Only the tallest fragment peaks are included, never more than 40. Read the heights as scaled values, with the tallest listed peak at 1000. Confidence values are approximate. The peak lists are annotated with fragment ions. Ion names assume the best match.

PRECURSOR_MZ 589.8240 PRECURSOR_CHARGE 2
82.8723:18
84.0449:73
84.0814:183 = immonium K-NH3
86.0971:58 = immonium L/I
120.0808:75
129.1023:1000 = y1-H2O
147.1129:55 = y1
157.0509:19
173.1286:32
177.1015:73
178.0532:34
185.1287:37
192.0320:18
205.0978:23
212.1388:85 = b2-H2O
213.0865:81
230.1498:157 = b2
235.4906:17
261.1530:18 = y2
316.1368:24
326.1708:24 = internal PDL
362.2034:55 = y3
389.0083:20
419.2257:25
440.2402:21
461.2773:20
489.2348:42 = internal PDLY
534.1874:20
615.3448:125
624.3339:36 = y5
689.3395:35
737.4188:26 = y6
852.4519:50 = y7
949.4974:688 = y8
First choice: TKPDLYVTNK
Certainty: 0.99
Mods: none; Molecular formula: C53H87N13O17; Precursor error: -0.7 ppm; Explained intensity: 76%; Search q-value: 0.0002; From protein: Hypothetical lipoprotein (Fjoh_3915, A5FCZ6); Location: 49-58; Order not shown by the fragments: T1-K2, Y6-V7

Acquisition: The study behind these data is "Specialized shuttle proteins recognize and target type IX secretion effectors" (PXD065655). Biological source: Flavobacterium johnsoniae. Sample conditions: strain: CJ1827 (streptomycin-resistant derivative of ATCC 17061); material: cell lysate; medium: Casitone Yeast Extract (CYE); extract: anti-GFP co-immunoprecipitation after DSSO cross-linking. Protease used: trypsin. Instrument: Q Exactive Plus. Note that fragments of known charge are reported as if singly charged.